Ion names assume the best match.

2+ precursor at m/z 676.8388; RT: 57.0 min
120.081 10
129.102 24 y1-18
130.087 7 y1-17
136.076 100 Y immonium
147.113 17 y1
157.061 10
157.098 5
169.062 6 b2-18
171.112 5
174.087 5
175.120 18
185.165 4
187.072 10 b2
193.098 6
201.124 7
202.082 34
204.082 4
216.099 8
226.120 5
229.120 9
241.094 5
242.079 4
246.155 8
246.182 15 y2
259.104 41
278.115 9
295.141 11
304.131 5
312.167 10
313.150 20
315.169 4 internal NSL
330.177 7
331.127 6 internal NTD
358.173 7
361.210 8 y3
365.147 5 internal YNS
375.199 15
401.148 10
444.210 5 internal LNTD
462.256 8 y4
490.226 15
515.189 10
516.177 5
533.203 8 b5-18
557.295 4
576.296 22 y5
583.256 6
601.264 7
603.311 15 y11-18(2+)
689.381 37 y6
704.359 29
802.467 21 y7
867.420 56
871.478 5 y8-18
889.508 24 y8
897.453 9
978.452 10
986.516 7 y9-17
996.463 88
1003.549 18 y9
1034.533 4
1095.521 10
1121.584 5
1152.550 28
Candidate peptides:
#1 EGYNSLLNTDVK	99%
Calculated monoisotopic mass: 1351.6620 Da; Error: +0.8 ppm; Bonds covered: 10 of 11; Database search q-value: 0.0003

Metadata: The proteins had been digested by trypsin. Acquired on Q Exactive HF.